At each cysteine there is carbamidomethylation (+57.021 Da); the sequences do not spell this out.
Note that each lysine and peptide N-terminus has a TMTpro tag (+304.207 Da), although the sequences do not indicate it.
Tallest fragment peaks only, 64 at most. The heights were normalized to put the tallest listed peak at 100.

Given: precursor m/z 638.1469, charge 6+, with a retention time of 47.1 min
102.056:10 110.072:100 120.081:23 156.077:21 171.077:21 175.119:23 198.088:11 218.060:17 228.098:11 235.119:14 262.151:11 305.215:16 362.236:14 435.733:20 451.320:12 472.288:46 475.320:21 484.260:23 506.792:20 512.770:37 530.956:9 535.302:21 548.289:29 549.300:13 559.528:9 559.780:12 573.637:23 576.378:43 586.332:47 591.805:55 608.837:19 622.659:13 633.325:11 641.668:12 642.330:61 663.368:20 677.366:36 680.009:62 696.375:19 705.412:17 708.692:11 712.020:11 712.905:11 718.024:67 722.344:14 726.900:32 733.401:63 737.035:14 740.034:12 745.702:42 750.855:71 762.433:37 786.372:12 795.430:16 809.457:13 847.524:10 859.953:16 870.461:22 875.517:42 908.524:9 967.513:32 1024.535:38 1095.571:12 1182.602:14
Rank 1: GLTEGLHGFHVHEFGDNTAGCTSAGPHFNPLSR, probability 0.99
Mods: only the fixed ones; Formula: C161[13C]7H248N48[15N]2O51S; Calculated mass: 3822.8246 Da; Protein: Superoxide dismutase [Cu-Zn] (SOD1, P00441); Protein positions: 38-70
Interpreted peaks: 175.119 y1+, 262.151 y2+, 472.288 y4+, 586.332 y5+, 733.401 y6+, 870.461 y7+, 435.733 y7++, 967.513 y8+, 484.260 y8++, 1024.535 y9+, 512.770 y9++, 1095.571 y10+, 548.289 y10++, 1182.602 y11+, 591.805 y11++, 642.330 y12++, 722.344 y13++, 750.855 y14++, 786.372 y15++, 362.236 b1+, 475.320 b2+, 705.412 b4+, 762.433 b5+, 875.517 b6+, 506.792 b7++, 535.302 b8++, 608.837 b9++, 677.366 b10++, 726.900 b11++, 795.430 b12++, 859.953 b13++, 573.637 b13+++, 622.659 b14+++, 641.668 b15+++, 680.009 b16+++, 718.024 b17+++, 633.325 y12-H2O++, 847.524 a6+, 218.060 GC internal, 235.119 PH internal, 102.056 immonium E, 110.072 immonium H, 120.081 immonium F, 305.215 whole tag

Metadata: Species sampled: Homo sapiens. The sample: material: cells; health: childhood B cell precursor acute lymphoblastic leukemia; extract: soluble protein after heat treatment; fraction: 55. The enzyme used for digestion was trypsin. Which instrument and fragmentation? Q Exactive HF and HCD.